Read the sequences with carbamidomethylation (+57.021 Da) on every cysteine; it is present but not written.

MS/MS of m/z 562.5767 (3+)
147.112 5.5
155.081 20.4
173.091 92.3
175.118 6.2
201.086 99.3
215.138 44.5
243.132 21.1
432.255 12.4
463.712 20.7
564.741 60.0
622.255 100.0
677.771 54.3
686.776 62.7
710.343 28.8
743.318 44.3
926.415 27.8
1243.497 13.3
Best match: AEIEN[Deamidated]SDSEYDREK
Probability correct: 99%
Mods: deamidation on N5 | Molecular formula: C68H104N18O32 | Monoisotopic mass: 1684.7064 Da | Share of listed intensity explained: 96% | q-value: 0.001 | Observed mass: 1684.708 Da | Residues whose order the peaks leave open: A1-E2, S6-D7, S8-E9, Y10-D11, R12-E13
Fragment matches:
- y10++, 622.255
- b2+, 201.086
- a2+, 173.091
- y11++, 686.776
- y9++, 564.741
- y11-H2O++, 677.771
- int. EI-CO, 215.138
- y12++, 743.318
- y5+, 710.343
- y7+, 926.415
- int. EI, 243.132
- y7++, 463.712
- y10+, 1243.497
- y3+, 432.255
- y1+, 147.112

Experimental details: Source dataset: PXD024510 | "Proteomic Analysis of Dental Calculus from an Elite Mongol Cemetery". The sample: organism: Homo sapiens; material: dental calculus (archaeological); extract: SP3 protein extraction, trypsin digest. The sample was digested using trypsin. Spectrometer: Q Exactive.